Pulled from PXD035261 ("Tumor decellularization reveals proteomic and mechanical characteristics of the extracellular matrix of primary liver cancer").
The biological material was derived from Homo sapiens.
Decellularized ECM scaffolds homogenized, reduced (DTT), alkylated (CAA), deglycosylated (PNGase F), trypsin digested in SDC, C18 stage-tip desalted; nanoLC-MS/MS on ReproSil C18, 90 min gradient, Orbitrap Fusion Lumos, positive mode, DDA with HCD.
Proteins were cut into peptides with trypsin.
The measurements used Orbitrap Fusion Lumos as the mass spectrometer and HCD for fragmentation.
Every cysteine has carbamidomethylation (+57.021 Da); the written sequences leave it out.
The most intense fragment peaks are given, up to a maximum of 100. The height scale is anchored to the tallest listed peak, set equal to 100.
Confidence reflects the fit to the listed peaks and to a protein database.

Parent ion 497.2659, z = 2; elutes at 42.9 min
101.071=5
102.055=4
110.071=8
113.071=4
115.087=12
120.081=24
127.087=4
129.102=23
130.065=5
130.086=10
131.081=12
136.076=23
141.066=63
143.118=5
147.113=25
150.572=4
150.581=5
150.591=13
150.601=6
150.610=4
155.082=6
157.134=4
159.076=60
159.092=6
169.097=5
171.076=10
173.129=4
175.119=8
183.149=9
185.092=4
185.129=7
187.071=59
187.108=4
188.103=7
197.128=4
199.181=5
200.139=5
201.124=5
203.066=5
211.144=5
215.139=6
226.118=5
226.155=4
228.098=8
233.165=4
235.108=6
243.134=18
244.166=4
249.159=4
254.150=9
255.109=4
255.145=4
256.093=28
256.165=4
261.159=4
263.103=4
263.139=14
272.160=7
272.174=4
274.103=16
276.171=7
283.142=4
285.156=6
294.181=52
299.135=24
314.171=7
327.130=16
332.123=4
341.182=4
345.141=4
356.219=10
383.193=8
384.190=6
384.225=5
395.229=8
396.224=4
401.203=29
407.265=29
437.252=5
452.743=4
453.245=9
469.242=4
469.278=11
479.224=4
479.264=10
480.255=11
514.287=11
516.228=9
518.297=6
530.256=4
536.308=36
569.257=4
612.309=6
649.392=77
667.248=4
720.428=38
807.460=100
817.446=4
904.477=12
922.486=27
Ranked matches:
#1 ADSALEIFK | 99%
Modified residues: none
Elemental formula: C45H72N10O15
Calculated mass: 992.5179 Da
Error: -0.6 ppm
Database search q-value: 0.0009
Source protein: Transforming growth factor-beta-induced protein ig-h3 (TGFBI, Q15582)
Residues: 647-655
Organism: Homo sapiens
Cleavage: one end was not made by the enzyme
Order not shown by the fragments: none
Labelled peaks: 102.055 [Imm-E], 120.081 [Imm-F], 129.102 [y1-H2O], 130.086 [y1-NH3], 147.113 [y1], 157.134 [int AL-CO], 159.076 [a2], 185.129 [int AL], 187.071 [b2], 203.066 [int DS], 215.139 [int LE-CO], 233.165 [int IF-CO], 243.134 [int LE], 254.150 [int SAL-H2O], 256.093 [b3-H2O], 261.159 [int IF], 272.160 [int SAL], 274.103 [b3], 276.171 [y2-H2O], 294.181 [y2], 314.171 [int ALE], 327.130 [b4-H2O], 345.141 [b4], 356.219 [int LEI], 395.229 [y7-H2O 2+], 401.203 [int SALE], 407.265 [y3], 452.743 [y8-H2O 2+], 518.297 [y4-H2O], 536.308 [y4], 569.257 [b6-H2O], 649.392 [y5], 720.428 [y6], 807.460 [y7], 904.477 [y8-H2O], 922.486 [y8]